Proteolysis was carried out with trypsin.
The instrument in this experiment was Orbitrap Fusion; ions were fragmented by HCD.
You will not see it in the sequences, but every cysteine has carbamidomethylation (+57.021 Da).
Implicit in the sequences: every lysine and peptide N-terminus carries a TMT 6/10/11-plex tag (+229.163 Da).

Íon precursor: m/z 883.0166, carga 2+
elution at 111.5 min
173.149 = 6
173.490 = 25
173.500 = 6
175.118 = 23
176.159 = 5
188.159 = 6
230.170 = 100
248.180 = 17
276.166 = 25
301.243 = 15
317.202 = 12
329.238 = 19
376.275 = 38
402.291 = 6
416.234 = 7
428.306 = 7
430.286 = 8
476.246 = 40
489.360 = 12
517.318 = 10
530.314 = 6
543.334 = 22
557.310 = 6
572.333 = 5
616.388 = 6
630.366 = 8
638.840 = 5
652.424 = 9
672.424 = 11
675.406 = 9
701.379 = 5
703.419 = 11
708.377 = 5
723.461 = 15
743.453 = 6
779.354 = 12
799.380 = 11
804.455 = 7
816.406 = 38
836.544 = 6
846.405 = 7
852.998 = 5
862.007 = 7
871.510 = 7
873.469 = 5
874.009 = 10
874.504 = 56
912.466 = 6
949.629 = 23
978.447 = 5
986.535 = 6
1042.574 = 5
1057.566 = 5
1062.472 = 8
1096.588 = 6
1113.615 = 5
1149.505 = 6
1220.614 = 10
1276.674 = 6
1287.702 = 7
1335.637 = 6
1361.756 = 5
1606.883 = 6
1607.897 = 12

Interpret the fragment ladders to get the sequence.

The neutral mass is 1764.019 Da for the 2+ precursor at m/z 883.0166.

The y ions, taken from the C-terminus, build up from water plus a proton (19.018):
y1 376.275: +357.257 = K(+229.16)
y2 489.360: +113.085 = L/I
y3 652.424: +163.064 = Y
y4 723.461: +71.037 = A
y5 836.544: +113.083 = L/I
y6 949.629: +113.085 = L/I
Gap between the last y ion and the whole peptide (MH+): 815.40 = unidentified residues

b series | from N-terminus | start H+ (1.007):
b? 416.234: +415.227 = a gap (could be W, or A + D, or E + G, after taking off the terminal +229.16, in either order)
b? 572.333: +156.099 = R
b? 701.379: +129.046 = E
b? 816.406: +115.027 = D
b? 1042.574: +226.168 = tentatively L/I + L/I
b? 1113.615: +71.041 = A
b? 1276.674: +163.059 = Y
Last b -> MH+ - H2O (whole peptide): 470.34 = a gap (could be K(+229.16) + L/I, in either order)

These singly charged ions give only part of the sequence: {415.227}REDLLAYLK. L = Leu or Ile.

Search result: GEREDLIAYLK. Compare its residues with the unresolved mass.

Gap 415.227 -> [+229.1629]-GE (415.227)
Whole peptide: calculated 1764.019 Da, measured 1764.019.

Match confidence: 99%
Fragment ions: 376.275: y1 | 489.360: y2 | 652.424: y3 | 723.461: y4 | 836.544: y5 | 949.629: y6 | 675.406: y9 2+ | 416.234: b2 | 572.333: b3 | 701.379: b4 | 816.406: b5 | 1042.574: b7 | 1113.615: b8 | 557.310: b8 2+ | 1276.674: b9 | 638.840: b9 2+ | 799.380: b5-NH3 | 912.466: b6-NH3 | 1096.588: b8-NH3 | 874.009: precursor-H2O 2+ | 874.504: precursor-NH3 2+ | 230.170: tag ion
Looks chimeric with: VVDSLQTSLDAETR [z=2] - 175.118: y1 | 276.166: y2 | 428.306: b2 | 476.246: y4 | 543.334: b3 | 630.366: b4 | 743.453: b5 | 871.510: b6 | 1220.614: y11 | 1287.702: b10 | 1335.637: y12